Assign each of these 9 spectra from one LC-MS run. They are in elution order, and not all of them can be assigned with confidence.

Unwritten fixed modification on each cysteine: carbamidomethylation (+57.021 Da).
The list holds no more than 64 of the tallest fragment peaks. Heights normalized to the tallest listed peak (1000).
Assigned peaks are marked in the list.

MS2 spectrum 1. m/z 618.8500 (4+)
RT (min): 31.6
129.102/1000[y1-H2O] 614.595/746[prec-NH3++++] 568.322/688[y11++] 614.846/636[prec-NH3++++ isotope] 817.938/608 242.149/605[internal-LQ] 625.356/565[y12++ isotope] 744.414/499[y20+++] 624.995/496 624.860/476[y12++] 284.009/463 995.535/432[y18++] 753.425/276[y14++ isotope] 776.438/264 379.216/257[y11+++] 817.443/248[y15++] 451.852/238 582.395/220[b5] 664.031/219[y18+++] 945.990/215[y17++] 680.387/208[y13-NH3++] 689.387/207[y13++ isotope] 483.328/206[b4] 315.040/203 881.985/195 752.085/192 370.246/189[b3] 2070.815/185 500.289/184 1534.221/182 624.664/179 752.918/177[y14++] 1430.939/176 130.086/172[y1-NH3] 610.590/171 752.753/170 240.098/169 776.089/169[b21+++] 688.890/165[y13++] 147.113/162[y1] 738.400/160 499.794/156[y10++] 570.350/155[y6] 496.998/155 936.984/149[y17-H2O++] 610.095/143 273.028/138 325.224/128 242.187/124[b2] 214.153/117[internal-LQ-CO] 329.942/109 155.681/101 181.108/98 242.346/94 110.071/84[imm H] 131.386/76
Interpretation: KLQIVQ(+0.98)QEQQLHASNRPALAAK (35%); KLQIVQQ(+0.98)EQQLHASNRPALAAK (30%); KLQIVQQEQ(+0.98)QLHASNRPALAAK (15%); KLQIVQQEQQ(+0.98)LHASNRPALAAK (10%)
The site of the modification is ambiguous.

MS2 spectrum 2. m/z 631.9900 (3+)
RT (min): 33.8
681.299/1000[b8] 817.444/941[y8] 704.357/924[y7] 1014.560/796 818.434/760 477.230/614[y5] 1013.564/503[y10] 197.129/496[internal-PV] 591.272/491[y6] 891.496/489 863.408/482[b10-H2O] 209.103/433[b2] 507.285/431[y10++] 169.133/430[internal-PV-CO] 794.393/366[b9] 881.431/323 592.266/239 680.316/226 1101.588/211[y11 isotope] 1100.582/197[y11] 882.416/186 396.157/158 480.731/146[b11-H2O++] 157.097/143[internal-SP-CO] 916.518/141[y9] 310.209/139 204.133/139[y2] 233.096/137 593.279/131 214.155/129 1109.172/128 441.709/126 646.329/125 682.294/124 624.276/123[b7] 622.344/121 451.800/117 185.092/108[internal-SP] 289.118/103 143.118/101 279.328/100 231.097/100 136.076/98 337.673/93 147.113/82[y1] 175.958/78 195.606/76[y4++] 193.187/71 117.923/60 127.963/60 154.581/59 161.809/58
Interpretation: AHQ(+0.98)GTGAGISPVILNSGEGK (90%)

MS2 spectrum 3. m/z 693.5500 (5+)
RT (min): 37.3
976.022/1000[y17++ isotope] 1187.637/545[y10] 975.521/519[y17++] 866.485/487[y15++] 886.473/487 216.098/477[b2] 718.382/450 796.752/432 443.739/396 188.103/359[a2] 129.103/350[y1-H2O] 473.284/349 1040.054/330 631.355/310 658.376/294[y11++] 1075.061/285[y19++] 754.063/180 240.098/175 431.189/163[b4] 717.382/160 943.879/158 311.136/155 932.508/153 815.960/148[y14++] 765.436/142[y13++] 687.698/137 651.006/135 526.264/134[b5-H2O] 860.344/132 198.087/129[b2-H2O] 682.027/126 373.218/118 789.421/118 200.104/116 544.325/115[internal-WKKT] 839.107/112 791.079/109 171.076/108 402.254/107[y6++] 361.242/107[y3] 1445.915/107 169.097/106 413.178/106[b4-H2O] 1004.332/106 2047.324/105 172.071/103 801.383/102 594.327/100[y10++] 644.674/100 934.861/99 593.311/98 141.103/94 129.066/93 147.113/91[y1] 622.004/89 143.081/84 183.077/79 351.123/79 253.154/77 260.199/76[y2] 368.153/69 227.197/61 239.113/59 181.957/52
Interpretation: NTNTINN(+0.98)GTQQQAQSMTTTIKPGDDWKKTLK (55%); NTNTIN(+0.98)NGTQQQAQSMTTTIKPGDDWKKTLK (10%); NTNTINNGTQ(+0.98)QQAQSMTTTIKPGDDWKKTLK (5%); NTNTINNGTQQ(+0.98)QAQSMTTTIKPGDDWKKTLK (5%)
The site of the modification is ambiguous.

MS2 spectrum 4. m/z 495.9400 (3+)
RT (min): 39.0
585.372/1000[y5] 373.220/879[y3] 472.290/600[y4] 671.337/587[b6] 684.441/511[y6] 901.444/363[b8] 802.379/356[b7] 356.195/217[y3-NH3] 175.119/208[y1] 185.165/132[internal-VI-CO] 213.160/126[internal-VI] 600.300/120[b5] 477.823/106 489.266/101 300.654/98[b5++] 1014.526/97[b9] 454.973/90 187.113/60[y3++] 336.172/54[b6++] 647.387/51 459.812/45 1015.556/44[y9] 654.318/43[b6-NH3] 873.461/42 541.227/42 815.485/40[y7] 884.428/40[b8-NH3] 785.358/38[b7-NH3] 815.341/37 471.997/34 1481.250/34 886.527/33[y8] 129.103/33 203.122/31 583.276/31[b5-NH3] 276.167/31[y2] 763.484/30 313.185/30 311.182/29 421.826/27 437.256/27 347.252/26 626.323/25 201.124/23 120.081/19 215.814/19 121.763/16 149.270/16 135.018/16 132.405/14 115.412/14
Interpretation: KDNIQ(+0.98)AMVIVPTR (60%); KDN(+0.98)IQAMVIVPTR (40%)
The site of the modification is ambiguous.

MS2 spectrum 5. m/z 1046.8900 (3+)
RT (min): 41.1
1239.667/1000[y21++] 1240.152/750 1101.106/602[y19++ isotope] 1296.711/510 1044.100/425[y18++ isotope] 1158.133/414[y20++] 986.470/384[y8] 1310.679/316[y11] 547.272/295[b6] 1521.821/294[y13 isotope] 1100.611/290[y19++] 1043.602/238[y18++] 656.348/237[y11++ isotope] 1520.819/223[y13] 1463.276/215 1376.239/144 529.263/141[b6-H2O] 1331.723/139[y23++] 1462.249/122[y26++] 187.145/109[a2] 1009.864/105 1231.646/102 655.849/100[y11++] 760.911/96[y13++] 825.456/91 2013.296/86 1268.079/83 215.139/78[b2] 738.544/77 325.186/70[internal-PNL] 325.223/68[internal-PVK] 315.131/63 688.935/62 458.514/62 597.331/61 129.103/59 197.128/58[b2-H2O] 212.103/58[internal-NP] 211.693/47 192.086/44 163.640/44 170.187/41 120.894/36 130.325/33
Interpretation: ITSSSAIYDNPNLIKPIPVKPSENQQQR as its M+1 isotope (90%)

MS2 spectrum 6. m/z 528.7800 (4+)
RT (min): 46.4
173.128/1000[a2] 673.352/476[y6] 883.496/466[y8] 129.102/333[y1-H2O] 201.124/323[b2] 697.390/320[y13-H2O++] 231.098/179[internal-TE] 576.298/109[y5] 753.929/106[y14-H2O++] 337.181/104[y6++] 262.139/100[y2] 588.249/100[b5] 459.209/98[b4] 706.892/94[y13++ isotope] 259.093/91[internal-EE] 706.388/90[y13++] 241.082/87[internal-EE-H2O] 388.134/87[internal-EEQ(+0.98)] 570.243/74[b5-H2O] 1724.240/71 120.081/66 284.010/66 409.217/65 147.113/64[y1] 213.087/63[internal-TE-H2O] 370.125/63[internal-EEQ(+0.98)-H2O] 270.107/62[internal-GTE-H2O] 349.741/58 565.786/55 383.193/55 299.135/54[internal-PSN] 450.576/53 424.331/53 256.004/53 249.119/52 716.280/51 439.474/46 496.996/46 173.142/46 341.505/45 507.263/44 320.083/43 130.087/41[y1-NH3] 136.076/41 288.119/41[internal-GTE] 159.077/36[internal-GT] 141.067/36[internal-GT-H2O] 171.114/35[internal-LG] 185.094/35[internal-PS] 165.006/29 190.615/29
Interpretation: SIEEQ(+0.98)LGTEIKPIPSNIDK (90%)

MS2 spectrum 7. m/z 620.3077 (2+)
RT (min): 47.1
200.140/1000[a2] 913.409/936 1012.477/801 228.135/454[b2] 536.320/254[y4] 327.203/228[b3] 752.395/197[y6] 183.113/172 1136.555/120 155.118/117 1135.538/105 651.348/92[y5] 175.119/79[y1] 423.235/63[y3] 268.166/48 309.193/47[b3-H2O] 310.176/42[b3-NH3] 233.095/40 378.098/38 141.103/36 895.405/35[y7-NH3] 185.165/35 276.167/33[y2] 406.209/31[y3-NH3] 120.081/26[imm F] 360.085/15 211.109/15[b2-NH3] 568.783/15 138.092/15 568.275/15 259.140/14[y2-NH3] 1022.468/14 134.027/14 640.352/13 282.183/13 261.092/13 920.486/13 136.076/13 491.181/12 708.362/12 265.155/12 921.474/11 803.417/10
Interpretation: NLVCTDLFTR as its M+1 isotope (90%)

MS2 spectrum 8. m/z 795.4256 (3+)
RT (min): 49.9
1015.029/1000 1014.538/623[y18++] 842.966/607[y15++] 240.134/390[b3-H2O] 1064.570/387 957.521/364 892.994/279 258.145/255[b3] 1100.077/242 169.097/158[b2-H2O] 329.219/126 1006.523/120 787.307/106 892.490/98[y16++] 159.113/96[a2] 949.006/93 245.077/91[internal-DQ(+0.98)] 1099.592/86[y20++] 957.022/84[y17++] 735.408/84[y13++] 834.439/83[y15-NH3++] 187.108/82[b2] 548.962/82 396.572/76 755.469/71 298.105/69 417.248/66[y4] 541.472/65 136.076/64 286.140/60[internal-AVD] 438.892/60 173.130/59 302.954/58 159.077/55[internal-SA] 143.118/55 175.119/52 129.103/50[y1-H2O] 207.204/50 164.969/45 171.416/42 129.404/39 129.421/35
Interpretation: VSAVDQ(+0.98)VSQTISLTRPFHNGVK (75%); VSAVDQVSQ(+0.98)TISLTRPFHNGVK (10%)
The site of the modification is ambiguous.

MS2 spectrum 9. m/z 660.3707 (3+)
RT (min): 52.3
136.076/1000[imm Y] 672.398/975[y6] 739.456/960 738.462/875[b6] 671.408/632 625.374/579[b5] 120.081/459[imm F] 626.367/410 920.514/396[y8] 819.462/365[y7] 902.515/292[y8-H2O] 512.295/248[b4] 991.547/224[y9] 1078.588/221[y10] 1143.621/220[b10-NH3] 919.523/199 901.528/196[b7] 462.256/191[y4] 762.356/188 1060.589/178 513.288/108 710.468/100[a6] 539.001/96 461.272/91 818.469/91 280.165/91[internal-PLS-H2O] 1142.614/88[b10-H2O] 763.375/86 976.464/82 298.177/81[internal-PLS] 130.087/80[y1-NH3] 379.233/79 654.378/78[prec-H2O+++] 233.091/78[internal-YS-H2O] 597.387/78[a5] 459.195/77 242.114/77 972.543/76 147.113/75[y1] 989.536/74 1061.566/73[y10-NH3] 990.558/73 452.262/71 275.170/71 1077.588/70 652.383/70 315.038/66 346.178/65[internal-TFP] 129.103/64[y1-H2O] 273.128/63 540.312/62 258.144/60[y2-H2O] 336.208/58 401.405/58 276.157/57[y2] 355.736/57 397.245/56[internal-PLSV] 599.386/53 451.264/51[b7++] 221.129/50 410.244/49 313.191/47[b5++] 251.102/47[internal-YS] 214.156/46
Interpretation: NRQILLYSATFPLSVQ(+0.98)K (98%)

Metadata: Biological source: Homo sapiens. enzyme=trypsin. Fragmentation: HCD.